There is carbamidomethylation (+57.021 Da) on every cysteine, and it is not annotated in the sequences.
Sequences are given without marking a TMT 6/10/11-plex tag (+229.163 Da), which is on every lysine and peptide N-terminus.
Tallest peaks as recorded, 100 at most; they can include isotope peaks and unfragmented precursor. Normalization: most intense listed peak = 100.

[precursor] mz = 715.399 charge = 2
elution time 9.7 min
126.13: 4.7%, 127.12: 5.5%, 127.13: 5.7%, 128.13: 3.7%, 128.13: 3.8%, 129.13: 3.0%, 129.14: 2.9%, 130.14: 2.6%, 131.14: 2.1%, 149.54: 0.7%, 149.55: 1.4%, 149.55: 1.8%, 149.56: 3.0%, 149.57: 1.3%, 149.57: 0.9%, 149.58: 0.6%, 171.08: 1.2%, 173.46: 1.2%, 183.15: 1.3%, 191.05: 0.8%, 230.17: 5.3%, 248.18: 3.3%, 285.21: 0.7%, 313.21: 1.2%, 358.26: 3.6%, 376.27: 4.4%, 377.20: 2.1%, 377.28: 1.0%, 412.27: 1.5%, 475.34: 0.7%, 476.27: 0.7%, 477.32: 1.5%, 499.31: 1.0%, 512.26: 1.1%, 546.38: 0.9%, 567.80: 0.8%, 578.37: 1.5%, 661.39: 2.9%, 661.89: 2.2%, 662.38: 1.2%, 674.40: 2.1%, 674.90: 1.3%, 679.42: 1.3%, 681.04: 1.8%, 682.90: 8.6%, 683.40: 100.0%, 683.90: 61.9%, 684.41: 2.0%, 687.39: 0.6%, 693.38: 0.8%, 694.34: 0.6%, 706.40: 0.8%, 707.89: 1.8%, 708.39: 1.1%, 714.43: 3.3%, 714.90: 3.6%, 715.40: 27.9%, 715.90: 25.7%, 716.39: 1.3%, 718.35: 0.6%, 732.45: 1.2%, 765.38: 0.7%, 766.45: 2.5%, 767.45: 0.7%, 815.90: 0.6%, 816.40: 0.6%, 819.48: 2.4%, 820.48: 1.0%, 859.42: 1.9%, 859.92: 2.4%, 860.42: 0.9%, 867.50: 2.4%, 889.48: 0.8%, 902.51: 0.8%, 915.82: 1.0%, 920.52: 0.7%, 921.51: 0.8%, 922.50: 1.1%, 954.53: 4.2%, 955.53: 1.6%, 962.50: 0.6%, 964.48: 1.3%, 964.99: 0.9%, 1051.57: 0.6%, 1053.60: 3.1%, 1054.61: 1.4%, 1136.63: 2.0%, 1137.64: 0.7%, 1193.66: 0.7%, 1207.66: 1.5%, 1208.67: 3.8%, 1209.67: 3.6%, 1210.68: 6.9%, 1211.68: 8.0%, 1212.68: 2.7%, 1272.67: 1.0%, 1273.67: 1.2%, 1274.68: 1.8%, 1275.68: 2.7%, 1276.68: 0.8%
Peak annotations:
376.27  y1 +K
477.32  y2 +T
578.37  y3 +T
679.42  y4 +T
766.45  y5 +S
867.50  y6 +T
954.53  y7 +S
1053.60  y8 +V
377.20  b1 +M[+15.9949]
476.27  b2 +V
358.26  y1-H2O
412.27  b2-CH4SO
499.31  b3-CH4SO
687.39  b5-CH4SO
889.48  b7-CH4SO
683.40  precursor-CH4SO^2
706.40  precursor-H2O^2
715.40  precursor^2
230.17  cleaved tag
126.13  reporter ion
127.12  reporter ion
127.13  reporter ion
128.13  reporter ion
128.13  reporter ion
129.13  reporter ion
129.14  reporter ion
130.14  reporter ion
131.14  reporter ion
377.28  y1 iso1
683.90  precursor-CH4SO^2 iso1
684.41  precursor-CH4SO^2 iso2
715.90  precursor^2 iso1
767.45  y5 iso1
955.53  y7 iso1
1054.61  y8 iso1
Hits:
- M[+15.9949]VSTSTTTK: 90%
Modifications: oxidation on M1
Molecular formula: C54[13C]8H110N12[15N]2O21S
Theoretical neutral mass: 1428.7900 Da
Explained intensity: 72%
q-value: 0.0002
Protein match: Clavaminate synthase-like protein (CTHT_0054980, G0SBW0)
Location: 186-194
Species: Chaetomium thermophilum
Neutral mass: 1428.783 Da
Residues the ladder does not order: none

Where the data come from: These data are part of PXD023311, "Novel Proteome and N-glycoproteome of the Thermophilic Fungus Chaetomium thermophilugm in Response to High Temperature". The sample was prepared from Thermochaetoides thermophila. Protease used: trypsin. Tandem mass spectra were obtained on Q Exactive Plus by means of HCD fragmentation.